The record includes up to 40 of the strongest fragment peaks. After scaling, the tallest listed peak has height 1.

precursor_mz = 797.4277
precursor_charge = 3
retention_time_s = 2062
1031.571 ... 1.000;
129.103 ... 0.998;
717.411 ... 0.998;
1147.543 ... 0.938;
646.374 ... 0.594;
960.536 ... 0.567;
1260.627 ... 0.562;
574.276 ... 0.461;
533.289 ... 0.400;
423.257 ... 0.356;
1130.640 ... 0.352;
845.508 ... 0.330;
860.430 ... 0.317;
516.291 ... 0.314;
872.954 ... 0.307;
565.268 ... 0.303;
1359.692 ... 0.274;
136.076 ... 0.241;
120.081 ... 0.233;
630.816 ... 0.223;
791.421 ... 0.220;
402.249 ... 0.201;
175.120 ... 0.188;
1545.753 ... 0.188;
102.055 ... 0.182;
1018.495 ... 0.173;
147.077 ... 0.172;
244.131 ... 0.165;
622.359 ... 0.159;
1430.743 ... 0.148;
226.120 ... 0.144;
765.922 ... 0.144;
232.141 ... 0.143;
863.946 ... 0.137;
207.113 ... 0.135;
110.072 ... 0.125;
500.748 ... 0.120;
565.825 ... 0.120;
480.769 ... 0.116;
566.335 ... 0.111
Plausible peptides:
  AQLRFEDGTELVADKALMAVGR [99%]
Molecular formula: C103H172N30O33S | Precursor mass error: +7.9 ppm | Explained intensity: 85% | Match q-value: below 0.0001 | Protein match: 2-oxoglutarate dehydrogenase, E3 component, lipoamide dehydrogenase (lpdA, Q72C61) | Protein's organism: Nitratidesulfovibrio vulgaris | Precursor neutral mass: 2389.261 Da | Order taken from the database: A1-D7, G8-T9, A19-V20
Assigned peaks: [(102.055, "immonium E"), (120.081, "immonium F"), (175.120, "y1"), (232.141, "y2"), (244.131, "int DK"), (402.249, "y4"), (423.257, "y8^2"), (480.769, "y9^2"), (500.748, "b9-18^2"), (516.291, "y10^2"), (533.289, "y5"), (565.268, "b10-18^2"), (565.825, "y11^2"), (574.276, "b10^2"), (622.359, "y12^2"), (630.816, "b11^2"), (646.374, "y6"), (717.411, "y7"), (765.922, "y15^2"), (791.421, "prec-18^3"), (845.508, "y8"), (860.430, "b7"), (863.946, "b16-18^2"), (872.954, "b16^2"), (960.536, "y9"), (1018.495, "b9"), (1031.571, "y10"), (1130.640, "y11"), (1147.543, "b10"), (1260.627, "b11"), (1359.692, "b12"), (1430.743, "b13"), (1545.753, "b14")]

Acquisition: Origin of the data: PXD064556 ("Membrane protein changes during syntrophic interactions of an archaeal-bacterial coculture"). The study covers Nitratidesulfovibrio vulgaris str. Hildenborough and Methanococcus maripaludis S2. Sample conditions: material: whole cells; medium: CCMA medium, anaerobic, 37 °C; time: stationary phase. The protein sample was treated with trypsin for digestion. Instrument used: Orbitrap Exploris 480. Fragmentation used: HCD.